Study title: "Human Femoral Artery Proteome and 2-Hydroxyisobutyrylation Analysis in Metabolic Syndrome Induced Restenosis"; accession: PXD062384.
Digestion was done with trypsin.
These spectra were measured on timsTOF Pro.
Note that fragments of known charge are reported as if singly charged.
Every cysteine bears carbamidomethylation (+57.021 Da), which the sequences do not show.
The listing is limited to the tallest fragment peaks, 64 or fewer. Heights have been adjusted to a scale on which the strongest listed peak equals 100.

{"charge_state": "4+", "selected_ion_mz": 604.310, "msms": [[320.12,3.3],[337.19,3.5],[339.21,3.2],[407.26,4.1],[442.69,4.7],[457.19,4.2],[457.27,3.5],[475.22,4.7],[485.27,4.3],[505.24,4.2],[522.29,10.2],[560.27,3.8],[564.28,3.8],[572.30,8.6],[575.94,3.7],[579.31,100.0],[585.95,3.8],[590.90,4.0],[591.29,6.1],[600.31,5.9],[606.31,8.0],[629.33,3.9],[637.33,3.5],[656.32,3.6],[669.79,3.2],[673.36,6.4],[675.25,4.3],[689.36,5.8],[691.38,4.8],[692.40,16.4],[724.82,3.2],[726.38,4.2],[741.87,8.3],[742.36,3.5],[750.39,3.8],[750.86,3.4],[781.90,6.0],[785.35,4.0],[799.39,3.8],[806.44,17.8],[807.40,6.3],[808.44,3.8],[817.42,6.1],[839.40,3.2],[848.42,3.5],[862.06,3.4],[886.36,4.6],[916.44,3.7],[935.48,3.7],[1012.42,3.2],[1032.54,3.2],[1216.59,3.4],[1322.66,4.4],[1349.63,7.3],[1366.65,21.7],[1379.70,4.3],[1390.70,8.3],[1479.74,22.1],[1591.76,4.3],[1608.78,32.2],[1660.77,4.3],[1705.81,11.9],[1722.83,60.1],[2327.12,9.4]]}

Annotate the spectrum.
407.26  y3 +FIK
522.29  y4 +N[Deamidated]
579.31  y5 +G
692.40  y6 +I
806.44  y7 +N
935.48  y8 +E
750.39  y12 2+
807.40  y13 2+ +N
485.27  b4
572.30  b5 +S
673.36  b6 +T
1366.65  b11
1479.74  b12 +L
1608.78  b13 +E
1722.83  b14 +N
741.87  y12-NH3 2+
656.32  b6-NH3
1349.63  b11-NH3
1591.76  b13-NH3
1705.81  b14-NH3
457.27  a4

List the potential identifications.
KINESTQNWHQLENIGN[Deamidated]FIK (prob. 98%)

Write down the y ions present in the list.
y3, y4, y5, y6, y7, y8, y12 and y13.

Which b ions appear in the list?
b4, b5, b6, b11, b12, b13 and b14.

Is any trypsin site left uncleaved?
1 skipped, after K1.

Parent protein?
Calponin-1 (CNN1, P51911), residues 74 to 93.